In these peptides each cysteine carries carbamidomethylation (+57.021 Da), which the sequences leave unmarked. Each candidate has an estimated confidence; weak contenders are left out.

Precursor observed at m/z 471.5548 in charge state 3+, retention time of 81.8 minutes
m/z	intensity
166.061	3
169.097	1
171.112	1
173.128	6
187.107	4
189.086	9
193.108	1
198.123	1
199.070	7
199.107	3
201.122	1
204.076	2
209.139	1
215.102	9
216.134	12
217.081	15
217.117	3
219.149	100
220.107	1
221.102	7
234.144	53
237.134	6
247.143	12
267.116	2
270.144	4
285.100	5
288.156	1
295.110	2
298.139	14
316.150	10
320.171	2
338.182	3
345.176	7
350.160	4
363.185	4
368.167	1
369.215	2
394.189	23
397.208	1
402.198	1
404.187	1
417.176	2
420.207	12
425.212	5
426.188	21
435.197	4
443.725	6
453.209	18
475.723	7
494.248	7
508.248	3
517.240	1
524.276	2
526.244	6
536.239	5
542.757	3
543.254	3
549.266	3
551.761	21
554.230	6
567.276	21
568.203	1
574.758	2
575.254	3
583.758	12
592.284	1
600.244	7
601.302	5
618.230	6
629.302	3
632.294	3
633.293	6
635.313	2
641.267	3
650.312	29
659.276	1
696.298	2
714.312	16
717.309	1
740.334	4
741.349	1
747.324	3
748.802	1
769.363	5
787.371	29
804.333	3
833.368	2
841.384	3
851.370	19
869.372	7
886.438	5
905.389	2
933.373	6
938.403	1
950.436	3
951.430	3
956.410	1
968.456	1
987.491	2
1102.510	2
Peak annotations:
- 234.14: y2
- 363.19: y3
- 420.21: y4
- 567.28: y5
- 714.31: y6
- 851.37: y7
- 426.19: y7++
- 950.44: y8
- 475.72: y8++
- 526.24: y9++
- 583.76: y10++
- 633.29: y11++
- 247.14: b2
- 216.13: y2-H2O
- 217.12: y2-NH3
- 345.18: y3-H2O
- 402.20: y4-H2O
- 549.27: y5-H2O
- 650.31: y6-CH4SO
- 696.30: y6-H2O
- 787.37: y7-CH4SO
- 394.19: y7-CH4SO++
- 886.44: y8-CH4SO
- 443.73: y8-CH4SO++
- 987.49: y9-CH4SO
- 494.25: y9-CH4SO++
- 517.24: y9-H2O++
- 1102.51: y10-CH4SO
- 551.76: y10-CH4SO++
- 574.76: y10-H2O++
- 219.15: a2
- 173.13: internal TV-CO
- 187.11: internal VD-CO
- 189.09: internal DT-CO
- 199.07: internal DT-H2O
- 201.12: internal TV
- 209.14: internal VH-CO
- 215.10: internal VD
- 217.08: internal DT
- 237.13: internal VH
- 267.12: internal M(+15.99)F-CO
- 285.10: internal HM(+15.99)
- 295.11: internal M(+15.99)F
- 298.14: internal VDT-H2O
- 316.15: internal VDT
- 320.17: internal TVH-H2O
- 338.18: internal TVH
- 453.21: internal DTVH
Sequences that fit:
  FVDTVHM(+15.99)FGESK (very high)
PTMs: oxidation on M7
Formula: C63H93N15O20S
Calculated monoisotopic mass: 1411.6442 Da
Error: -1.2 ppm
Measured neutral mass: 1411.643 Da
Order not fixed by the main ion series: S11-K12

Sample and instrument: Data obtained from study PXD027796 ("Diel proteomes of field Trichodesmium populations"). Experimental condition: organism: Trichodesmium; material: colonies of mixed morphology; setting: open ocean surface, subtropical Atlantic; extract: SDS protein extract, tryptic digest. The peptides result from digestion with trypsin. Run on Q Exactive HF.